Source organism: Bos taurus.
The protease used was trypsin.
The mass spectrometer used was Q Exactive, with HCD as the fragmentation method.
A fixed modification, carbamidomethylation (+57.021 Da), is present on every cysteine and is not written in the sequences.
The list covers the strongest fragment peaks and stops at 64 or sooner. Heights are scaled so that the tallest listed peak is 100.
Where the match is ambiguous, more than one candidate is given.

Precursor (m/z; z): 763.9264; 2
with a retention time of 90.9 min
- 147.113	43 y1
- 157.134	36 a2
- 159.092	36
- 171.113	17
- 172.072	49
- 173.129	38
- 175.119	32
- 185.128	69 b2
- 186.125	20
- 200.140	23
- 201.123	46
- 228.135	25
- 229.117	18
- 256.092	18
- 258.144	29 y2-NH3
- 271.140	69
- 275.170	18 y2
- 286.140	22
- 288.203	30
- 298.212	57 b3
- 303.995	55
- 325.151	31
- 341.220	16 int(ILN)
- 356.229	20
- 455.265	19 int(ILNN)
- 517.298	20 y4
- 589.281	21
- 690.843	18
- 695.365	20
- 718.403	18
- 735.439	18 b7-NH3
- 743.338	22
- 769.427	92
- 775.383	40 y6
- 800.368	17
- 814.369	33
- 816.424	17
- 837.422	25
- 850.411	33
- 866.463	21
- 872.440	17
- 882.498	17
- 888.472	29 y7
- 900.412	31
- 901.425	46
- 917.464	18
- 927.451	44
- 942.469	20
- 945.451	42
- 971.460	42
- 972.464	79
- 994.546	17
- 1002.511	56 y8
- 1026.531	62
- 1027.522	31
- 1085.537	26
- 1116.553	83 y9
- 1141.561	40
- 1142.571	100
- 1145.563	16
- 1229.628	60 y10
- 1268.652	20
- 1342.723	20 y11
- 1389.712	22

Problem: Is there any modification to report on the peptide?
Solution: Negative.

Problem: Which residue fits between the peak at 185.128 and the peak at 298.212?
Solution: gap=113.084; residue=leucine or isoleucine (L/I); residue mass=113.084

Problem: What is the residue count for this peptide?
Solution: 13 amino acid residues.

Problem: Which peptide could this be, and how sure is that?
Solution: IAILNNLEELEQK
Assignment confidence: confident, 99%

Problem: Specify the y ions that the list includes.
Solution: y1, y2, y4, y6, y7, y8, y9, y10 and y11.

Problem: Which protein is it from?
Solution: Pleckstrin homology like domain family B member 2 (PHLDB2, A0A3Q1MN56), residues 622 to 634.

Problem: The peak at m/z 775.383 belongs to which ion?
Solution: That peak, m/z 775.383, is y6: the last 6 residues (EELEQK), charge 1+.